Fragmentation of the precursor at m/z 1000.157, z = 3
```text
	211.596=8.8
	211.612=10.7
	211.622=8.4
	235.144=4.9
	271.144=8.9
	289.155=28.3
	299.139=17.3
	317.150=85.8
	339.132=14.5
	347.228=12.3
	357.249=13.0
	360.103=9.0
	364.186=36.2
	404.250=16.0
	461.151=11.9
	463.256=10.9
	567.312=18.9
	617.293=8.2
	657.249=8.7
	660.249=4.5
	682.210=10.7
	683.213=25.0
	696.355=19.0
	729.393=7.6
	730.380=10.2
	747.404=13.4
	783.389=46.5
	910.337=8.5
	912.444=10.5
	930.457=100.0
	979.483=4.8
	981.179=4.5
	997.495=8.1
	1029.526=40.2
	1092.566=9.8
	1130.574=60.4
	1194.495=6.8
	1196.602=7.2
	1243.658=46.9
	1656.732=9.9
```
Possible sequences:
1) SIYVGNLSYQATEDDVLTVFSEYGTVK | 0.99
Elemental formula: C135H204N30O47; Monoisotopic mass: 2997.4495 Da; Backbone bonds with an ion: 15 of 26; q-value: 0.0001; Organism: Synechocystis sp.; Order taken from the database: S1-Y3, G5-L7, S8-Y9, Q10-A11, T12-D15, T25-K27
Annotated peaks: y3 347.23, y4 404.25, y5 567.31, y6 696.36, y7 783.39, y8 930.46, y9 1029.53, y10 1130.57, y11 1243.66, b3 364.19, b4 463.26, b7 747.40, b9 997.50, b11 1196.60, b15 1656.73, y8-H2O 912.44, b6-NH3 617.29, b7-NH3 730.38, b9-H2O 979.48, internal EDD 360.10, internal TEDD 461.15

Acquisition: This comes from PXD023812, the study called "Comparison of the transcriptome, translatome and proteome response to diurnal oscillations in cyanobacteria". This sample is of Synechocystis sp. PCC 6803 substr. GT-I origin. Proteolytic enzyme: trypsin. These are HCD spectra acquired on Q Exactive HF.